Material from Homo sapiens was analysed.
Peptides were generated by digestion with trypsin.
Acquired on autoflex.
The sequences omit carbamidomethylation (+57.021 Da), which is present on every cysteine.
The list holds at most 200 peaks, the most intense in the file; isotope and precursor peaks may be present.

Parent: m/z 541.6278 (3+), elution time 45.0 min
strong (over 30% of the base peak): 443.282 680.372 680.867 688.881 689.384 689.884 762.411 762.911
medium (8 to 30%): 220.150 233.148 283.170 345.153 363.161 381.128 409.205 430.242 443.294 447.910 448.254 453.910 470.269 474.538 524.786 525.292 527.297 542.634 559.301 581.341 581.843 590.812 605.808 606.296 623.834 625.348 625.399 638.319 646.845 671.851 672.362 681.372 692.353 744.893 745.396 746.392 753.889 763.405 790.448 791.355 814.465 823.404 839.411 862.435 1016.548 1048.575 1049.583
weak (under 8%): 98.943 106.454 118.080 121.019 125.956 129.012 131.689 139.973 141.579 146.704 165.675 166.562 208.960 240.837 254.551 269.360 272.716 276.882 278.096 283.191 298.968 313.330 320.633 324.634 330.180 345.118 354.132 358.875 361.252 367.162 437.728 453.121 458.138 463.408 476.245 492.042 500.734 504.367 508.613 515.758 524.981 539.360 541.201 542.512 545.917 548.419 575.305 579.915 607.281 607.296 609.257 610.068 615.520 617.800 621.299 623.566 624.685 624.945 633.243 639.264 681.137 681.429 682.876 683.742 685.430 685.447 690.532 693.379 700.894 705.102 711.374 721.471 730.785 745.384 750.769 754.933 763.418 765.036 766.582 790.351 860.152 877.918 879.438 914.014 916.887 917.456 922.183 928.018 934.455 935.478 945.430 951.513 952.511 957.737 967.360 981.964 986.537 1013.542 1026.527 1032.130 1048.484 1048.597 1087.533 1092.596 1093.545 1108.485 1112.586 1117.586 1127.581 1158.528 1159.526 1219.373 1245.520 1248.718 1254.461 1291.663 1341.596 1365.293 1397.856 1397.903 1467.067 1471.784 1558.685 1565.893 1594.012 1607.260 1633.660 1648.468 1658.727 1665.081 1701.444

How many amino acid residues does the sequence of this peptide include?
14 residues in total.

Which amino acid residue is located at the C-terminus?
Leucine or isoleucine [L/I].

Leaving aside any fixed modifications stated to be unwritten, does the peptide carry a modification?
The answer is no.

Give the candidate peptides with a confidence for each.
{"VFQSLPHENKPLTL": "99%"}

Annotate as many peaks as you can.
y(13)^2 762.411, y(12)^2 688.881, y(12)-17^2 680.372, y(13)^2 13C 762.911, y(12)^2 13C2 689.884, y(12)^2 13C 689.384, y(4) 443.282, PHENK internal 606.296, y(9) 1048.575, y(13)-17^2 753.889, y(9)^2 524.786, b(10)^2 590.812, y(7) 814.465, y(2) 233.148, y(10)^2 13C 581.843, y(10)^2 581.341, b(13)^2 746.392, y(9)^2 13C 525.292, y(9) 13C 1049.583, b(6) 672.362, y(13)^3 508.613, y(6) 685.430, PHENK internal 13C 607.296, y(13)^2 13C2 763.418, y(8) 951.513, y(8) 13C 952.511, y(11) 1248.718